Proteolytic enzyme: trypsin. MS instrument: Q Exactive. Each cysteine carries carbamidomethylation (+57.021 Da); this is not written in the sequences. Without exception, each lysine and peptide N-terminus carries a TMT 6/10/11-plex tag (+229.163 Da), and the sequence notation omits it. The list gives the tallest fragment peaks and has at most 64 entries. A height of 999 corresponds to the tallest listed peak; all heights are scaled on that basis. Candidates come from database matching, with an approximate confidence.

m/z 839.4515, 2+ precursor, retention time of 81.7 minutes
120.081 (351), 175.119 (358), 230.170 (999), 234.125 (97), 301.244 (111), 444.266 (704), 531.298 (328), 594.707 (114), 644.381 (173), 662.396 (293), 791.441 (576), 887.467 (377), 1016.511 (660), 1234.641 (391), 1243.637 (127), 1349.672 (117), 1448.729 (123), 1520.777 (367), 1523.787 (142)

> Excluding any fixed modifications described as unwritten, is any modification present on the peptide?
No, none.

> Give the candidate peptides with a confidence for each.
1. VDSLQDEINFLR - 0.99

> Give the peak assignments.
cleaved tag: 230.170
b(2): 444.266
b(7): 1016.511
y(6): 791.441
y(10): 1234.641
b(6): 887.467
y(1): 175.119
immonium F: 120.081
b(3): 531.298
y(5): 662.396
b(4): 644.381
b(9): 1243.637
y(11): 1349.672
a(1): 301.244